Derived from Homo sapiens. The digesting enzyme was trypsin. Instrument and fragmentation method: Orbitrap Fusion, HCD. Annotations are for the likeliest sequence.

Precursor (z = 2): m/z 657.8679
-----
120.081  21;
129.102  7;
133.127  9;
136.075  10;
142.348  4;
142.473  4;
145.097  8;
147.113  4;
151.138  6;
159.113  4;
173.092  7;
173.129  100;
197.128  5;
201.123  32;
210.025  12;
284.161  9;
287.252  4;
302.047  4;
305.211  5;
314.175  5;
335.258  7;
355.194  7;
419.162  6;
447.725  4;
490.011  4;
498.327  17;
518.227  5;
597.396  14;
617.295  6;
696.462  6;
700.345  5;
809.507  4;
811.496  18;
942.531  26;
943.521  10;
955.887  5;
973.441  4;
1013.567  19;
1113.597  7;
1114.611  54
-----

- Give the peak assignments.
  m/z 151.14: y1
m/z 335.26: y3
m/z 498.33: y4
m/z 597.40: y5
m/z 696.46: y6
m/z 811.50: y7
m/z 942.53: y8
m/z 1013.57: y9
m/z 1114.61: y10
m/z 201.12: b2
m/z 133.13: y1-18
m/z 284.16: b3-18
m/z 355.19: b4-18
m/z 700.35: b7-18
m/z 173.13: a2
m/z 145.10: internal TA-28
m/z 173.09: internal TA
m/z 314.18: internal DVV
m/z 419.16: internal TAMD
m/z 136.08: immonium Y

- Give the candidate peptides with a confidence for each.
  TVTAMDVVYALK(+4)
Match confidence: confident, 99%